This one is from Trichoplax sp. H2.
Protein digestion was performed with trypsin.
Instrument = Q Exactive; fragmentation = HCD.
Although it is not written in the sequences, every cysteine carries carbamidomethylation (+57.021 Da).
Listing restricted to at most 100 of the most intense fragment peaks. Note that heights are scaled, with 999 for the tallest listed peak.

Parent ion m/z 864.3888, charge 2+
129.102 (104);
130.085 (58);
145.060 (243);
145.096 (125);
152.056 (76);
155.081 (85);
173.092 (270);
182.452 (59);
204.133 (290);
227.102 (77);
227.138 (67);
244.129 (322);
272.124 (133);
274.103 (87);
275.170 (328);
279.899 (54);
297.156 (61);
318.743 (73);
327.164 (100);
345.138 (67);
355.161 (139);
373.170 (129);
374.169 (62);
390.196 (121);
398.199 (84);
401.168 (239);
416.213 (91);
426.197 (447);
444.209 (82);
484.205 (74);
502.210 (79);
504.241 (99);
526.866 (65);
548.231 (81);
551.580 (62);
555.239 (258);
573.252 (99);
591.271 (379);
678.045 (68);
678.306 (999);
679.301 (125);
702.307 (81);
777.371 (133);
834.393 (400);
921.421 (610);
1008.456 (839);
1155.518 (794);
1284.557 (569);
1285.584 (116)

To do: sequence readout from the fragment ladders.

The precursor appears at m/z 864.3888 with charge 2+; its neutral mass is 1726.763 Da.

y series read C-terminus first; origin at water plus a proton (19.018):
y2 204.133: +185.115 = a gap, perhaps G + K
y3 275.170: +71.037 = A
y4 390.196: +115.026 = D
y5 504.241: +114.045 = N
y6 591.271: +87.030 = S
y7 678.306: +87.035 = S
y8 777.371: +99.065 = V
y9 834.393: +57.022 = G
y10 921.421: +87.028 = S
y11 1008.456: +87.035 = S
y12 1155.518: +147.062 = F
y13 1284.557: +129.039 = E
Last y ion to whole peptide (MH+): 443.21 = a gap, not read here

From the N-terminus, the b series, with one proton (1.007) as its origin:
b2 173.092: +172.085 = a gap, perhaps A + T
b4 345.138: +172.046 = a gap, perhaps D + G
b5 444.209: +99.071 = V
b6 573.252: +129.043 = E

These steps get as far as (172.085 Da)(172.046 Da)VEFSSGVSSNDA(185.115 Da), leaving the gaps open.

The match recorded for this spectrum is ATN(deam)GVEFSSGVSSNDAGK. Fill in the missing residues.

Gap 172.085 -> AT (172.085)
Gap 172.046 -> N(deam)G (172.048)
Gap 185.115 -> GK (185.116)
The peptide's calculated mass is 1726.765 Da.

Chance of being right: 98%
Marked peaks: 204.13 is y2 | 275.17 is y3 | 390.20 is y4 | 504.24 is y5 | 591.27 is y6 | 678.31 is y7 | 777.37 is y8 | 834.39 is y9 | 921.42 is y10 | 1008.46 is y11 | 1155.52 is y12 | 1284.56 is y13 | 173.09 is b2 | 345.14 is b4 | 444.21 is b5 | 573.25 is b6 | 129.10 is y1-H2O | 130.09 is y1-NH3 | 373.17 is y4-NH3 | 155.08 is b2-H2O | 426.20 is b5-H2O | 555.24 is b6-H2O | 702.31 is b7-H2O | 145.10 is a2 | 416.21 is a5 | 145.06 is SG internal | 244.13 is SGV internal | 272.12 is N(deam)GV internal | 274.10 is TN(deam)G internal | 401.17 is N(deam)GVE internal